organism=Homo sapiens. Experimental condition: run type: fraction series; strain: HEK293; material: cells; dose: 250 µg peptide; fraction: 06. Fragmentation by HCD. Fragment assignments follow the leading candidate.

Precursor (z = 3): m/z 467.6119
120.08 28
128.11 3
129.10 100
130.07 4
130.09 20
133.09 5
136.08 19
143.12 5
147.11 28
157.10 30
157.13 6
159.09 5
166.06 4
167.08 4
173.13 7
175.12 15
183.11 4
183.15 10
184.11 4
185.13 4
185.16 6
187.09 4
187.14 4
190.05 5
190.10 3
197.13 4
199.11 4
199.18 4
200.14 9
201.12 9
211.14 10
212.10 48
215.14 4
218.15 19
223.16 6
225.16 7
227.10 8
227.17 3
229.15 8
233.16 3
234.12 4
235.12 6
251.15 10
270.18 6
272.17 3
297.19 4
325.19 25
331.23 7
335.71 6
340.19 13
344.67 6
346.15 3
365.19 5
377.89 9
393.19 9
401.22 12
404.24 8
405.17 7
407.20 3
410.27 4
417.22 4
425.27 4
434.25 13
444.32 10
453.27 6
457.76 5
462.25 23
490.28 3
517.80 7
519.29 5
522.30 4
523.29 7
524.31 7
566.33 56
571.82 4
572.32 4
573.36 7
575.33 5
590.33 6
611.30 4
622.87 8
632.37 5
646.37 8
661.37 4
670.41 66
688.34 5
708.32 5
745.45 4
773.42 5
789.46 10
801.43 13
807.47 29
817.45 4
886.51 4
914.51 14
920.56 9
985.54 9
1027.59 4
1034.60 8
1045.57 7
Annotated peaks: 147.11 [y1], 218.15 [y2], 331.23 [y3], 444.32 [y4], 573.36 [y5], 670.41 [y6], 335.71 [y6²⁺], 807.47 [y7], 404.24 [y7²⁺], 920.56 [y8], 1034.60 [y9], 517.80 [y9²⁺], 566.33 [y10²⁺], 377.89 [y10³⁺], 622.87 [y11²⁺], 157.10 [b2], 270.18 [b3], 130.09 [y1-NH3], 200.14 [y2-H2O], 201.12 [y2-NH3], 789.46 [y7-H2O], 129.10 [a2], 157.13 [int LA-CO], 183.15 [int LP-CO], 184.11 [int PN-CO], 185.13 [int LA], 199.11 [int PE-CO], 199.18 [int LL-CO], 211.14 [int LP], 212.10 [int PN], 223.16 [int IH-CO], 227.10 [int PE], 227.17 [int LL], 235.12 [int HP], 251.15 [int IH], 325.19 [int LPN], 340.19 [int PEL], 365.19 [int NIH], 453.27 [int PELL], 462.25 [int PNIH], 524.31 [int PELLA], 688.34 [int PNIHPE]
What it could be:
#1 GVLPNIHPELLAK, 0.99
Modifications: none
Elemental formula: C65H109N17O17
Monoisotopic mass: 1399.8187 Da
Error: -3.5 ppm
Intensity explained: 65%
Backbone bonds with an ion: 11 of 12
Species: Homo sapiens
Observed mass: 1399.814 Da
Order not shown by the fragments: G1-V2